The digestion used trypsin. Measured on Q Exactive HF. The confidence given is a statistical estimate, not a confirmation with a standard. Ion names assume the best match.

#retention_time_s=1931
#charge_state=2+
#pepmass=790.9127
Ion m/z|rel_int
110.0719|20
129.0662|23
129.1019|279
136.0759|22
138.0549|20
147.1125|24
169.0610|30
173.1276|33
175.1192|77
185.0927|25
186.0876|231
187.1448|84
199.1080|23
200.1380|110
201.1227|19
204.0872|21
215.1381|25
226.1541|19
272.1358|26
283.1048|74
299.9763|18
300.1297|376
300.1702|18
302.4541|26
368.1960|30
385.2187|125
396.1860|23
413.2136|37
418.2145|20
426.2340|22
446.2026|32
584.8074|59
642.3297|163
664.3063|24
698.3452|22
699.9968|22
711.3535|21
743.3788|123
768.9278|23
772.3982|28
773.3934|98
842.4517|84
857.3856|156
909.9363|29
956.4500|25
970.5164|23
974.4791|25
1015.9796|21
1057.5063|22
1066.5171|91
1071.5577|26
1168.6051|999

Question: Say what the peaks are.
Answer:
175.1192,y(1)
642.3297,y(6)
743.3788,y(7)
842.4517,y(8)
970.5164,y(9)
1071.5577,y(10)
1168.6051,y(11)
584.8074,y(11)++
186.0876,b(2)
300.1297,b(3)
413.2136,b(4)
169.0610,b(2)-NH3
283.1048,b(3)-NH3
396.1860,b(4)-NH3
272.1358,a(3)
385.2187,a(4)
173.1276,internal VT-CO
199.1080,internal PT
201.1227,internal VT
426.2340,internal NIPT

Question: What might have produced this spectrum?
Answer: GQNIPTQVTPQGNAR
Estimated confidence: 0.99
Alternative assignments: n/a

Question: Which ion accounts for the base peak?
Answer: What appears at m/z 1168.6051 is y(11), namely the last 11 residues (PTQVTPQGNAR), charge 1+.

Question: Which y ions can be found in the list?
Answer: y1, y6, y7, y8, y9, y10 and y11.

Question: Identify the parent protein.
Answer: Calponin-homology (CH) domain-containing protein (A0A7M7QX94), residues 1434 to 1448 (other genes whose proteins hold it: 2).